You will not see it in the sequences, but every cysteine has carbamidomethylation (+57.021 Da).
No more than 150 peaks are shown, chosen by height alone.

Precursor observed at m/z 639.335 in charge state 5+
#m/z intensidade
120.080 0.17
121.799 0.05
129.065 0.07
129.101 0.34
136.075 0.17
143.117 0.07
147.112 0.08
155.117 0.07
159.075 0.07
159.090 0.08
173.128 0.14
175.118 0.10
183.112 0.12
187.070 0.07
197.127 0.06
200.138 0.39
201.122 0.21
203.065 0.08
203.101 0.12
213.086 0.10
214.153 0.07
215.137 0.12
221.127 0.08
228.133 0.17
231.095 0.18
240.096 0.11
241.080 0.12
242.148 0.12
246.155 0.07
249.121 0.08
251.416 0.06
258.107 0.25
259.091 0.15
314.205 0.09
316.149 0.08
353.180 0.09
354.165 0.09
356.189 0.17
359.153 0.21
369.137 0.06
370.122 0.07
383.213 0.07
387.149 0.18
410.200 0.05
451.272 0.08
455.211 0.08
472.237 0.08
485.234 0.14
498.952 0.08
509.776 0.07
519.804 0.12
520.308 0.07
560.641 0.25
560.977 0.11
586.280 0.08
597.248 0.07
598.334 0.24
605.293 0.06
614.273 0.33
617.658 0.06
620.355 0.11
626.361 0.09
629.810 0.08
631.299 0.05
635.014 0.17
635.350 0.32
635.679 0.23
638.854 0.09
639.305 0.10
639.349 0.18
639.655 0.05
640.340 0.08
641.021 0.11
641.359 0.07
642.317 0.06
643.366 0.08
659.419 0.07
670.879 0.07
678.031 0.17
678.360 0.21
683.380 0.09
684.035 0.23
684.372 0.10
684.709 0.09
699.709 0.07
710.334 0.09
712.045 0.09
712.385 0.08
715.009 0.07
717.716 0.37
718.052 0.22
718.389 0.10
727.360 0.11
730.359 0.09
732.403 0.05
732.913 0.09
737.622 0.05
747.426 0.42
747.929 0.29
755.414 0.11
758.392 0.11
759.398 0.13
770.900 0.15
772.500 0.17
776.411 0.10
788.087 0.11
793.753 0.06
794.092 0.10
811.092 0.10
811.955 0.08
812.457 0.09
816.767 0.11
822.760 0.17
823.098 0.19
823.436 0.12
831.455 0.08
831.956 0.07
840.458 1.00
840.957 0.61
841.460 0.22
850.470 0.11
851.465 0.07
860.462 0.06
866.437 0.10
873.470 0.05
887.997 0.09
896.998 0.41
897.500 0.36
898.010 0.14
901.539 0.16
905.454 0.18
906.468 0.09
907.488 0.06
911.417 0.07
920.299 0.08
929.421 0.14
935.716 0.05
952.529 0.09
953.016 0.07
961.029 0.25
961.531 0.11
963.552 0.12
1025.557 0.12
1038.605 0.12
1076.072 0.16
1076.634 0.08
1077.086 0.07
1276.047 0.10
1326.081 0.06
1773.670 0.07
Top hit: NLQEEISDLTEQLGEGGKNVHELEKVRK
Confidence: 99%
PTMs: none | Formula: C135H226N40O49 | Monoisotopic mass: 3191.6422 Da | Intensity explained: 64% | Source protein: Myosin-6 (MYH6, P13533) | Residues: 1506-1533 | Taxon: Homo sapiens | Order not shown by the fragments: N1-L2, G16-K18, N19-V20, E24-R27
Assignments:
- y(1)-H2O, 129.101
- y(1), 147.112
- int. GE-CO, 159.075
- int. IS-CO, 173.128
- int. IS-H2O, 183.112
- int. GE, 187.070
- int. LT-H2O, 197.127
- a(2), 200.138
- int. IS, 201.122
- int. SD, 203.065
- int. TE-CO, 203.101
- int. TE-H2O, 213.086
- int. LQ-CO, 214.153
- int. LT, 215.137
- b(2), 228.133
- int. TE, 231.095
- int. QE-H2O, 240.096
- int. EE-H2O, 241.080
- int. LQ, 242.148
- int. QE, 258.107
- int. EE, 259.091
- int. ISD, 316.149
- b(3), 356.189
- int. TEQ, 359.153
- int. QEE-H2O, 369.137
- int. QEE, 387.149
- y(7)++, 451.272
- int. LTEQ, 472.237
- b(4), 485.234
- y(8)++, 519.804
- y(8)++ isotope, 520.308
- y(15)+++, 560.641
- y(15)+++ isotope, 560.977
- a(5), 586.280
- b(5)-NH3, 597.248
- y(16)+++, 598.334
- b(5), 614.273
- y(10)++, 626.361
- y(17)+++, 641.021
- y(17)+++ isotope, 641.359
- y(5), 659.419
- y(18)+++, 684.035
- y(18)+++ isotope, 684.372
- y(18)+++ 2nd isotope, 684.709
- b(6)-NH3, 710.334
- y(19)+++, 717.716
- y(19)+++ isotope, 718.052
- y(19)+++ 2nd isotope, 718.389
- b(6), 727.360
- y(13)++, 747.426
- y(13)++ isotope, 747.929
- y(20)+++, 755.414
- y(6), 772.500
- y(21)+++, 793.753
- y(21)+++ isotope, 794.092
- y(14)++, 811.955
- y(14)++ isotope, 812.457
- y(22)+++, 822.760
- y(22)+++ isotope, 823.098
- y(22)+++ 2nd isotope, 823.436
- y(15)-H2O++, 831.455
- y(15)-H2O++ isotope, 831.956
- y(15)++, 840.458
- y(15)++ isotope, 840.957
- y(15)++ 2nd isotope, 841.460
- y(23)+++, 860.462
- y(16)-H2O++, 887.997
- y(16)++, 896.998
- y(16)++ isotope, 897.500
- y(7), 901.539
- b(8), 929.421
- y(17)++, 961.029
- y(17)++ isotope, 961.531
- y(18)++, 1025.557
- y(8), 1038.605
- y(19)++, 1076.072

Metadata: Sample species: Homo sapiens. The sample: clinical group: histologically normal; time: fetal; material: heart; extract: basic reversed-phase peptide fractionation; method: basic reversed-phase fractionation, LTQ Orbitrap Elite; fraction: 18. Digest: trypsin. Frag. method: HCD.